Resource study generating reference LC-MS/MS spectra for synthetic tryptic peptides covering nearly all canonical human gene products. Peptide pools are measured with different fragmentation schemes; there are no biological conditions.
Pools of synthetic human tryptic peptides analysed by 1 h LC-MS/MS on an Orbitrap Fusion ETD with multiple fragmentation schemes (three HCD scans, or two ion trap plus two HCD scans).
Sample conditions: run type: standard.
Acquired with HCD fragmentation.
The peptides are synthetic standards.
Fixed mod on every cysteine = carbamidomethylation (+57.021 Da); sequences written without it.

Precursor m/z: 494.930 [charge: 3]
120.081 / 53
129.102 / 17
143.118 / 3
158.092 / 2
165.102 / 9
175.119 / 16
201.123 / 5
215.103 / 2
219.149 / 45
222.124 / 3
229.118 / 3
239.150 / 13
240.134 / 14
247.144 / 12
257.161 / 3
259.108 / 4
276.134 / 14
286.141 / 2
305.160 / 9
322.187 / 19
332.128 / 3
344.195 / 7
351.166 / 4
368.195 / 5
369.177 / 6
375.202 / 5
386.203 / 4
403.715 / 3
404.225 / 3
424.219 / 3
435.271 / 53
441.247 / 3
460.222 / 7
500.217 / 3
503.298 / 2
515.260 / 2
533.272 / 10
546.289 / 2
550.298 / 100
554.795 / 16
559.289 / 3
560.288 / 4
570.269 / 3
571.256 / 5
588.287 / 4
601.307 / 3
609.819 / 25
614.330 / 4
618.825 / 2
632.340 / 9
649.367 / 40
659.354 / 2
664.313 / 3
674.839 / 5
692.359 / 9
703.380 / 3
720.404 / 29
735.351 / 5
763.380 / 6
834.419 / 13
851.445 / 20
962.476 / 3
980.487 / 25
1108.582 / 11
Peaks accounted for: 175.119 -> y1; 322.187 -> y2; 435.271 -> y3; 550.298 -> y4; 649.367 -> y5; 720.404 -> y6; 851.445 -> y7; 980.487 -> y8; 1108.582 -> y9; 554.795 -> y9^2+; 618.825 -> y10^2+; 692.359 -> y11^2+; 247.144 -> b2; 375.202 -> b3; 503.298 -> b4; 632.340 -> b5; 763.380 -> b6; 834.419 -> b7; 158.092 -> y1-NH3; 305.160 -> y2-NH3; 533.272 -> y4-NH3; 703.380 -> y6-NH3; 962.476 -> y8-H2O; 609.819 -> y10-H2O^2+; 614.330 -> b5-H2O; 219.149 -> a2; 201.123 -> internal DL-CO; 215.103 -> internal VD; 229.118 -> internal DL; 257.161 -> internal QK; 276.134 -> internal FQ; 286.141 -> internal AVD; 332.128 -> internal EMA; 368.195 -> internal QKE-H2O; 386.203 -> internal QKE; 460.222 -> internal KEMA; 120.081 -> imm F
Best hit: VFQKEMAVDLFR (99%)
Modifications: none | Calculated monoisotopic mass: 1481.7701 Da | Explained intensity: 81% | Backbone bonds with an ion: 11 of 11 | Neutral mass: 1481.768 Da